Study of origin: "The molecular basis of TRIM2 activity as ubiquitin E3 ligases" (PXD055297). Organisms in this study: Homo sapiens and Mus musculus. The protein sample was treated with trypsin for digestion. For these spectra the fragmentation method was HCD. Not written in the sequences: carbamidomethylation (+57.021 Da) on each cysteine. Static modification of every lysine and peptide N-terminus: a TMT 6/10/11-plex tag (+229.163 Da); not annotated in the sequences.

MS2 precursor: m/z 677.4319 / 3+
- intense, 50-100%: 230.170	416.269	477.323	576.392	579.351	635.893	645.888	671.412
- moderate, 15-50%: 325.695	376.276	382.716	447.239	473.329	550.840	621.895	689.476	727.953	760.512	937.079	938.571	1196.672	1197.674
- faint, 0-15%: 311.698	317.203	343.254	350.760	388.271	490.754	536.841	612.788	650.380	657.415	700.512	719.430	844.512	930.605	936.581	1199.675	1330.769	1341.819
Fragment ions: 671.412 b9(2+), 230.170 intact tag, 579.351 b7(2+), 635.893 b8(2+), 477.323 y2, 576.392 y3, 376.276 y1, 689.476 y4, 727.953 b10(2+), 550.840 b6(2+), 760.512 y5, 700.512 b2, 350.760 b2(2+), 1341.819 b9, 343.254 b1, 1330.769 y11
Leading candidate: LKPSSEGLAIVTK 0.99
Modified residues: only the fixed ones; Calculated mass: 2029.2756 Da; Mass error: -0.8 ppm; Share of listed intensity explained: 58%; Cleavages seen: 9 of 12; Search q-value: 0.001; Observed mass: 2029.274 Da; Cleavage: one end was not made by the enzyme